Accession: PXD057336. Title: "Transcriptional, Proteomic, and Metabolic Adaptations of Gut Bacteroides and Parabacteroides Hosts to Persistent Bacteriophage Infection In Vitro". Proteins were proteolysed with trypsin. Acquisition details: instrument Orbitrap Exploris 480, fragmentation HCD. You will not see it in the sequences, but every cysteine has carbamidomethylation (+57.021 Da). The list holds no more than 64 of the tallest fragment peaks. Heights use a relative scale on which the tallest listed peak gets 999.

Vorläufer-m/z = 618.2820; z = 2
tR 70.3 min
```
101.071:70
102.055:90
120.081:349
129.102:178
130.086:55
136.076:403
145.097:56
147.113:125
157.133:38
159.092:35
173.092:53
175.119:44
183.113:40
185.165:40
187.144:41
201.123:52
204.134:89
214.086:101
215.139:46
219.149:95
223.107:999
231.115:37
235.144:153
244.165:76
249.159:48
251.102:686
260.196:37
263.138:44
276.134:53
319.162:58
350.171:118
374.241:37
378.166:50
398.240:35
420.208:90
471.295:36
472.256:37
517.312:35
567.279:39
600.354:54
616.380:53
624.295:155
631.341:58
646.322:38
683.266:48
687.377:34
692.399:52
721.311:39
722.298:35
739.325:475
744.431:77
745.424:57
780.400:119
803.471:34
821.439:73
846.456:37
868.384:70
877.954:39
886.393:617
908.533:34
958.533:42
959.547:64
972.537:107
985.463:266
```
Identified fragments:
147.113 y1
204.134 y2
319.162 y3
420.208 y4
567.279 y5
624.295 y6
739.325 y7
886.393 y8
985.463 y9
251.102 b2
350.171 b3
129.102 y1-H2O
130.086 y1-NH3
721.311 y7-H2O
722.298 y7-NH3
868.384 y8-H2O
223.107 a2
235.144 int. YV-CO
263.138 int. YV
120.081 imm(F)
136.076 imm(Y)
Call: SYVFN(+0.98)GFTDGK - firm, 99%
PTMs: deamidation on N5 | Precursor mass error: -0.9 ppm